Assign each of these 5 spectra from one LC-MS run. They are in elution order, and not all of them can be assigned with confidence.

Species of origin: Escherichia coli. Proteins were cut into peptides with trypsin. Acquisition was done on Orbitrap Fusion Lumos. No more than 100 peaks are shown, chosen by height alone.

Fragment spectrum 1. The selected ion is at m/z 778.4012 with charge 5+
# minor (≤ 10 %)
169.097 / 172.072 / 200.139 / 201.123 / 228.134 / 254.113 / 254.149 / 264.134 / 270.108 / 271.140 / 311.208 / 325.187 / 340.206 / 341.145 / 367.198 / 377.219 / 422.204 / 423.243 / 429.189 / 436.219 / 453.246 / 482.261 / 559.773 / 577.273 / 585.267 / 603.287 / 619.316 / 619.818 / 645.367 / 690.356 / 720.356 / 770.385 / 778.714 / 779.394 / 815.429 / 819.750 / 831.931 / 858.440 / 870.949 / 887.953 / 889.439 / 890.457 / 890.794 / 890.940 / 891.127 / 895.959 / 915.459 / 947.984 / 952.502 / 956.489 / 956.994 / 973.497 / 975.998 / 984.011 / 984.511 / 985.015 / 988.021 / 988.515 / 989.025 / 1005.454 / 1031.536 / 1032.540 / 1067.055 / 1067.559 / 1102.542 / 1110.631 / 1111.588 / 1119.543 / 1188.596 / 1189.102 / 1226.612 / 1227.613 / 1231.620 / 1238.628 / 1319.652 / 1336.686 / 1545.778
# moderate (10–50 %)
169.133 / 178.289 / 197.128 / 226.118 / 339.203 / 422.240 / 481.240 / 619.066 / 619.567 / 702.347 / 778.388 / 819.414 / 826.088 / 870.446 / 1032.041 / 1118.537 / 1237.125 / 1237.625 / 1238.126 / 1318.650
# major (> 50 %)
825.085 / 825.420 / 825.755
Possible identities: {"EQLSYVIGTEVPVPGGEASAIQSVHITHVEDAANTLR": "highly likely"}
Mods: none
Share of listed intensity explained: 49%
Backbone bonds with an ion: 13 of 36
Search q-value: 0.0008
Marked peaks: 254.149 (int. VPG); 341.145 (int. PGGE); 436.219 (y8-H2O 2+); 645.367 (y6); 702.347 (b6-H2O); 720.356 (b6); 815.429 (b7-H2O); 825.085 (y24 3+); 825.420 (y24 3+ M+1); 825.755 (y24 3+ M+2); 826.088 (y24 3+ M+3); 831.931 (y15 2+); 889.439 (y8); 890.457 (b8); 895.959 (y16 2+); 952.502 (y17 2+); 973.497 (b9-H2O); 988.021 (y18 2+); 988.515 (y18 2+ M+1); 989.025 (y18 2+ M+2); 1031.536 (y19 2+); 1032.041 (y19 2+ M+1); 1032.540 (y19 2+ M+2); 1067.055 (y20 2+); 1067.559 (y20 2+ M+1); 1102.542 (b10-H2O); 1188.596 (y23 2+); 1189.102 (y23 2+ M+1); 1226.612 (y11); 1227.613 (y11 M+1); 1237.125 (y24 2+); 1237.625 (y24 2+ M+1); 1238.126 (y24 2+ M+2); 1238.628 (y24 2+ M+3)

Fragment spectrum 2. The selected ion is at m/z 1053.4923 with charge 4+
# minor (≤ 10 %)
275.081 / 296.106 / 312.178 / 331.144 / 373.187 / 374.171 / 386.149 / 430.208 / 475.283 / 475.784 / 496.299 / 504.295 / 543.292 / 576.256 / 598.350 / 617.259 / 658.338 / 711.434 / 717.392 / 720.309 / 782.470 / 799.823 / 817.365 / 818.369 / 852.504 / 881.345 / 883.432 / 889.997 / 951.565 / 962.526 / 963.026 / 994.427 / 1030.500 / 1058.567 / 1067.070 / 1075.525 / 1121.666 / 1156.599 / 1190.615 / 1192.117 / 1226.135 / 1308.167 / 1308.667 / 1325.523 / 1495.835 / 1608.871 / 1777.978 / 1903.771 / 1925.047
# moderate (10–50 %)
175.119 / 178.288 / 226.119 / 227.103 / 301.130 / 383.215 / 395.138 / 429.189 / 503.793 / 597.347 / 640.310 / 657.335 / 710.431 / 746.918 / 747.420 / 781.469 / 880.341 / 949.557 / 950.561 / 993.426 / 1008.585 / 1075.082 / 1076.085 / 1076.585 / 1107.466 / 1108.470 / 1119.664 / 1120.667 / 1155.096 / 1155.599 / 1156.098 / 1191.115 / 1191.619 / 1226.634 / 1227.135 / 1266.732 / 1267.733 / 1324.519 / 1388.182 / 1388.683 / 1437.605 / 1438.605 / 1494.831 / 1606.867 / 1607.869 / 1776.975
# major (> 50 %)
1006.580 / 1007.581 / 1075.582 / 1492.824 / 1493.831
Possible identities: {"YHQFSGC(+57.02)INC(+57.02)GLC(+57.02)YAAC(+57.02)PQFGLNPEFIGPAAITLAHR": "almost certain"}
Mods: carbamidomethylation on C7, carbamidomethylation on C10, carbamidomethylation on C13 and carbamidomethylation on C17
Share of listed intensity explained: 89%
Backbone bonds with an ion: 29 of 36
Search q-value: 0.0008
Marked peaks: 175.119 (y1); 226.119 (int. PQ); 227.103 (int. PE); 275.081 (int. NC(+57.02)); 301.130 (b2); 312.178 (y2); 331.144 (int. GC(+57.02)I); 373.187 (int. PQF); 374.171 (int. PEF); 383.215 (y3); 386.149 (int. C(+57.02)PQ); 395.138 (int. C(+57.02)YA); 429.189 (b3); 430.208 (int. PQFG); 475.283 (y9 2+); 475.784 (y9 2+ M+1); 496.299 (y4); 503.793 (y10 2+); 504.295 (y10 2+ M+1); 543.292 (int. PQFGL); 576.256 (b4); 597.347 (y5); 598.350 (y5 M+1); 657.335 (int. PQFGLN); 658.338 (int. PQFGLN M+1); 710.431 (y6); 711.434 (y6 M+1); 720.309 (b6); 746.918 (y14 2+); 747.420 (y14 2+ M+1); 781.469 (y7); 782.470 (y7 M+1); 852.504 (y8); 880.341 (b7); 881.345 (b7 M+1); 949.557 (y9); 950.561 (y9 M+1); 951.565 (y9 M+2); 962.526 (y18 2+); 963.026 (y18 2+ M+1); 993.426 (b8); 994.427 (b8 M+1); 1006.580 (y10); 1007.581 (y10 M+1); 1008.585 (y10 M+2); 1075.082 (y20 2+); 1075.582 (y20 2+ M+1); 1076.085 (y20 2+ M+2); 1076.585 (y20 2+ M+3); 1107.466 (b9); 1108.470 (b9 M+1); 1119.664 (y11); 1120.667 (y11 M+1); 1121.666 (y11 M+2); 1155.096 (y21 2+); 1155.599 (y21 2+ M+1); 1156.098 (y21 2+ M+2); 1156.599 (y21 2+ M+3); 1190.615 (y22 2+); 1191.115 (y22 2+ M+1); 1191.619 (y22 2+ M+2); 1192.117 (y22 2+ M+3); 1226.135 (y23 2+); 1226.634 (y23 2+ M+1); 1227.135 (y23 2+ M+2); 1266.732 (y12); 1267.733 (y12 M+1); 1324.519 (b11); 1325.523 (b11 M+1); 1437.605 (b12); 1438.605 (b12 M+1); 1492.824 (y14); 1493.831 (y14 M+1); 1494.831 (y14 M+2); 1495.835 (y14 M+3); 1606.867 (y15); 1607.869 (y15 M+1); 1608.871 (y15 M+2); 1776.975 (y17); 1777.978 (y17 M+1)

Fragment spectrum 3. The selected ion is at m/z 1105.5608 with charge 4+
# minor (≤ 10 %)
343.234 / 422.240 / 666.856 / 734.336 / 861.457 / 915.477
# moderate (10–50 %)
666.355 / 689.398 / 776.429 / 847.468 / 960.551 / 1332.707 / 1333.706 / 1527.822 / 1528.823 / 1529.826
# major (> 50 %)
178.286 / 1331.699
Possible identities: {"GGHPVNSVLNVTQAEQTFVFDNVYFQPVPALLC(+57.02)EFSAPVK": "about even"}
Marked peaks: 343.234 (y3); 422.240 (int. QPVP); 666.355 (y12 2+); 666.856 (y12 2+ M+1); 861.457 (b9); 1331.699 (y12); 1332.707 (y12 M+1); 1333.706 (y12 M+2); 1527.822 (y14); 1528.823 (y14 M+1); 1529.826 (y14 M+2)

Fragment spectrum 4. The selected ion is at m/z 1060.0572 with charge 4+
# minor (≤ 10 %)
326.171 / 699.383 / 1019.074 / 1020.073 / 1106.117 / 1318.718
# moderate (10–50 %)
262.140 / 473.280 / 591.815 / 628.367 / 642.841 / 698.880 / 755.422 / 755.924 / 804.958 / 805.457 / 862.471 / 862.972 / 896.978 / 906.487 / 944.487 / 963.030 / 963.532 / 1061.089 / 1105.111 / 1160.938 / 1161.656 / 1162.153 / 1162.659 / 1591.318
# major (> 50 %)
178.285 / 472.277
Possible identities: {"RRPVETNETVTLLVDSLITAIGEQQDTEALNAMGVPLDK": "highly likely"}
Mods: none
Share of listed intensity explained: 62%
Backbone bonds with an ion: 13 of 38
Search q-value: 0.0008
Marked peaks: 262.140 (y2); 326.171 (int. PVE); 472.277 (y4); 473.280 (y4 M+1); 591.815 (b10 2+); 628.367 (y6); 698.880 (b12 2+); 699.383 (b12 2+ M+1); 755.422 (b13 2+); 755.924 (b13 2+ M+1); 804.958 (b14 2+); 805.457 (b14 2+ M+1); 862.471 (b15 2+); 862.972 (b15 2+ M+1); 896.978 (b16-H2O 2+); 944.487 (y9); 1019.074 (b18 2+); 1105.111 (b20 2+); 1161.656 (b21 2+); 1162.153 (b21 2+ M+1); 1162.659 (b21 2+ M+2); 1318.718 (b24 2+)

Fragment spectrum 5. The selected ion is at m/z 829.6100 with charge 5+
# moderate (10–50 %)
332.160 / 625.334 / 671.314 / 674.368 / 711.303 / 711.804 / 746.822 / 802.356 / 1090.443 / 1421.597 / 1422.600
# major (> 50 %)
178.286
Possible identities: {"LEEHGALANTIVVVATASESAALQYLAPYAGC(+57.02)AMGEYFR": "about even"}
Marked peaks: 332.160 (int. APY); 671.314 (y5); 674.368 (b13 2+); 711.303 (y12 2+); 711.804 (y12 2+ M+1); 746.822 (y13 2+); 802.356 (y6); 1090.443 (y9); 1421.597 (y12); 1422.600 (y12 M+1)